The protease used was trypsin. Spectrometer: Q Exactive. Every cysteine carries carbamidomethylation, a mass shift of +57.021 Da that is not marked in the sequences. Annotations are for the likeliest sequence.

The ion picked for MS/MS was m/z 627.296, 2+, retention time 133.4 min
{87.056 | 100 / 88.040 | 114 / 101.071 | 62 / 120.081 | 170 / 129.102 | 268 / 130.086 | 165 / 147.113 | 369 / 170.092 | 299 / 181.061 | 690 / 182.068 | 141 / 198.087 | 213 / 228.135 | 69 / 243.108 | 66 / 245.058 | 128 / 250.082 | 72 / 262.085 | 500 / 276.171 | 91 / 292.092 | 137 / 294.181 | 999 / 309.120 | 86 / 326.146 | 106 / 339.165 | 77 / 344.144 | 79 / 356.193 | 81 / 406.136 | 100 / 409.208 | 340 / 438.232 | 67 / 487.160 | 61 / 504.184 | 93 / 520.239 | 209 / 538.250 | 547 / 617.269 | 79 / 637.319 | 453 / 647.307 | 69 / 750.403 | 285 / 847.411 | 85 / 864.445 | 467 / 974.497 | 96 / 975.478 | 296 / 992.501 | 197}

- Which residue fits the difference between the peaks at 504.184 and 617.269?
  The peaks are 113.085 apart, matching leucine or isoleucine (L/I) with residue mass 113.084.

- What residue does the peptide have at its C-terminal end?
  Residue: lysine (K).

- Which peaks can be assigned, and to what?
  147.113 (y1), 294.181 (y2), 409.208 (y3), 538.250 (y4), 637.319 (y5), 750.403 (y6), 864.445 (y7), 992.501 (y8), 262.085 (b2), 504.184 (b4), 617.269 (b5), 129.102 (y1-H2O), 130.086 (y1-NH3), 276.171 (y2-H2O), 520.239 (y4-H2O), 847.411 (y7-NH3), 974.497 (y8-H2O), 975.478 (y8-NH3), 198.087 (b2-CH4SO), 245.058 (b2-NH3), 326.146 (b3-CH4SO), 487.160 (b4-NH3), 87.056 (a1), 228.135 (int. NL), 243.108 (int. QN), 344.144 (int. VED), 356.193 (int. QNL), 88.040 (Imm-D), 101.071 (Imm-Q), 120.081 (Imm-F)

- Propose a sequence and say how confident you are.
  NM[Oxidation]QNLVEDFK
Estimated probability: 99%

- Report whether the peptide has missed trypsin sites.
  None were missed.